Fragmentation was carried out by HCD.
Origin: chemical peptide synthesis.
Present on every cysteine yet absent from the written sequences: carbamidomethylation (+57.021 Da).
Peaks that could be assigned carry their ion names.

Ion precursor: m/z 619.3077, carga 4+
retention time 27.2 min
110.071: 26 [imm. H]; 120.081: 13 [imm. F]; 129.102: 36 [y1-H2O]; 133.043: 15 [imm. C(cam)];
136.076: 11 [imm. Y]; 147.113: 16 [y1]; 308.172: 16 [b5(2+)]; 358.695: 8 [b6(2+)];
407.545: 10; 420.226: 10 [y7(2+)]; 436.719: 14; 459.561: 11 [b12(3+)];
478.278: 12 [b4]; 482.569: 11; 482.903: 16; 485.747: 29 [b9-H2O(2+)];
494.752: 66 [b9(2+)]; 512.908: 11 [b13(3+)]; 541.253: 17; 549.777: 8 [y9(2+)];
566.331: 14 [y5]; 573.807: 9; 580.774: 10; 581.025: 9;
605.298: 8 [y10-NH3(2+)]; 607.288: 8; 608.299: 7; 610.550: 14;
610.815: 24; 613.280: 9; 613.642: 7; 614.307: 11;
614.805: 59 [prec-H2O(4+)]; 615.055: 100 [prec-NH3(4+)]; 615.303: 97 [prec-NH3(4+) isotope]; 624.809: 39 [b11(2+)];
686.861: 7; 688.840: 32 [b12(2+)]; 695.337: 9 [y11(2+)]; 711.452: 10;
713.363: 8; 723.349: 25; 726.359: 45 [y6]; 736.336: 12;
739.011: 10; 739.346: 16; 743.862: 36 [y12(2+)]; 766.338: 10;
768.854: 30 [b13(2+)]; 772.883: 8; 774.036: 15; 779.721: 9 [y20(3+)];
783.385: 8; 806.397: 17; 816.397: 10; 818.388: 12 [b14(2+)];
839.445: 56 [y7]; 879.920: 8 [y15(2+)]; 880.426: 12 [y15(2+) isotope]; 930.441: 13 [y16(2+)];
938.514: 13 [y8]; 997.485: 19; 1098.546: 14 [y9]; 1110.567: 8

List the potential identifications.
HQVIHTGSQPYQCVICGKSFK, probability 99%

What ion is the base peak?
The ion prec-NH3(4+) accounts for m/z 615.055: the whole peptide after loss of ammonia.

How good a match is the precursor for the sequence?
Error in ppm: +0.9 (calculated m/z 619.3071).

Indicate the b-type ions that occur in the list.
b4, b5, b6, b9, b11, b12, b13 and b14.

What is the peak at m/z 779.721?
The annotation at m/z 779.721 is y20(3+), which stands for the last 20 residues (QVIHTGSQPYQCVICGKSFK), charge 3+.